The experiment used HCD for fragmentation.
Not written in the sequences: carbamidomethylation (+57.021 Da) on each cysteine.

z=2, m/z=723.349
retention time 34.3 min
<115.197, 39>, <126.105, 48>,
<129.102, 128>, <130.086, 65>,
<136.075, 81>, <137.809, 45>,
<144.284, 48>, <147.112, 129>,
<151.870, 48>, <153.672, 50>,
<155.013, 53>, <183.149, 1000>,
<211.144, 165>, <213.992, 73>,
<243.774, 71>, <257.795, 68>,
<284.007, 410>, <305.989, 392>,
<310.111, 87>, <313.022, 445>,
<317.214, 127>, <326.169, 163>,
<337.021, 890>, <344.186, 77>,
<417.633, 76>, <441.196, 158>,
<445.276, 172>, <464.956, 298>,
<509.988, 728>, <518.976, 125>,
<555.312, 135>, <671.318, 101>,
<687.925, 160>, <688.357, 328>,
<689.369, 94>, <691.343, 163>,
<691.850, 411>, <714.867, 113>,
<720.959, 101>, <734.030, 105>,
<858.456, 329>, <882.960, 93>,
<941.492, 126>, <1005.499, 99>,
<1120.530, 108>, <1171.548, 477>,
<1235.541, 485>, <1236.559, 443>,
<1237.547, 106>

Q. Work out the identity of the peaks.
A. 147.112 (y1 +K), 317.214 (y3 +GL), 445.276 (y4 +Q), 688.357 (y6 +QD), 858.456 (y8 +GI), 1005.499 (y9 +M(ox)), 1120.530 (y10 +D), 1235.541 (y11 +D), 211.144 (b2 +PI), 326.169 (b3 +D), 441.196 (b4 +D), 129.102 (y1-18), 130.086 (y1-17), 1171.548 (y11-64), 183.149 (a2), 691.343 (precursor-64^2)

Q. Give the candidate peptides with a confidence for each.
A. PIDDM(ox)GIQDQGLK [99%]

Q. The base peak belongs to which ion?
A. m/z 183.149 is a2: the first 2 residues (PI), charge 1+, minus CO.

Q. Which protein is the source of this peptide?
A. Exosome RNA helicase MTR4 (MTREX, P42285), residues 779 to 791.

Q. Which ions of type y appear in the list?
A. y1, y3, y4, y6, y8, y9, y10 and y11.

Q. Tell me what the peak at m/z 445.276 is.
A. The peak at m/z 445.276 is the ion y4, which here means the last 4 residues (QGLK), charge 1+.